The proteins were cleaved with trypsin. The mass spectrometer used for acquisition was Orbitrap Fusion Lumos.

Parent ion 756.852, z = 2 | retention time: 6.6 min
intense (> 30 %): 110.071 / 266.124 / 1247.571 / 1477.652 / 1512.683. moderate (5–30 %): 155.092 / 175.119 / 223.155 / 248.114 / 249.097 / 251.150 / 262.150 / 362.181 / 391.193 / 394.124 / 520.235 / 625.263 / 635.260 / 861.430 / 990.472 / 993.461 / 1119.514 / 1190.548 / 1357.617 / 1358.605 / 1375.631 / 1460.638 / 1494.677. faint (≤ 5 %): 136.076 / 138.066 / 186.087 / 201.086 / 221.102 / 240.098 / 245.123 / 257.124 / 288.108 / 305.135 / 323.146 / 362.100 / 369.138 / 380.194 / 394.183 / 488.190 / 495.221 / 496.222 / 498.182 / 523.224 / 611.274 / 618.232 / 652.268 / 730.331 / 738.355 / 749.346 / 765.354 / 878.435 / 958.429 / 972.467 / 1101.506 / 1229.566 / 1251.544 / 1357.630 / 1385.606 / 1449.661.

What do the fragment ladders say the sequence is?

The 2+ precursor ion, m/z 756.852, has neutral mass 1511.689 Da.

y series | from C-terminus | start H2O + H+ (19.018):
y1 175.119: +156.101 = R
y2 262.150: +87.031 = S
y3 391.193: +129.043 = E
y4 520.235: +129.042 = E
y5 635.260: +115.025 = D
y7 861.430: +226.170 = perhaps L/I + L/I
y8 990.472: +129.042 = E
y9 1119.514: +129.042 = E
y10 1190.548: +71.034 = A
y11 1247.571: +57.023 = G
y12 1375.631: +128.060 = Q
From the final y ion to the full peptide (MH+): 137.07 = H

We read the b series from the N-terminus, starting from a proton (1.007):
b2 266.124: +265.117 = possibly H + Q
b3 323.146: +57.022 = G
b4 394.183: +71.037 = A
b5 523.224: +129.041 = E
b6 652.268: +129.044 = E
b7 765.354: +113.086 = L/I
b8 878.435: +113.081 = L/I
b9 993.461: +115.026 = D
b11 1251.544: +258.083 = perhaps E + E
Mass difference, last b ion to MH+ minus H2O: 243.14 = possibly R + S

Assigned peptide HQGAEELLDEESR, theoretical mass 1511.685 Da. Caveat: nothing in these steps tells L from I.

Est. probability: 99%
Peak annotations: 175.12 [y_1], 262.15 [y_2], 391.19 [y_3], 520.24 [y_4], 635.26 [y_5], 861.43 [y_7], 990.47 [y_8], 1119.51 [y_9], 1190.55 [y_10], 1247.57 [y_11], 1375.63 [y_12], 266.12 [b_2], 323.15 [b_3], 394.18 [b_4], 523.22 [b_5], 652.27 [b_6], 765.35 [b_7], 878.44 [b_8], 993.46 [b_9], 1251.54 [b_11], 245.12 [y_2-NH3], 618.23 [y_5-NH3], 730.33 [y_6-H2O], 972.47 [y_8-H2O], 1101.51 [y_9-H2O], 1229.57 [y_11-H2O], 1357.62 [y_12-H2O], 1358.61 [y_12-NH3], 248.11 [b_2-H2O], 249.10 [b_2-NH3], 305.14 [b_3-H2O], 1512.68 [precursor], 186.09 [int QG], 201.09 [int AE], 257.12 [int QGA], 110.07 [imm(H)]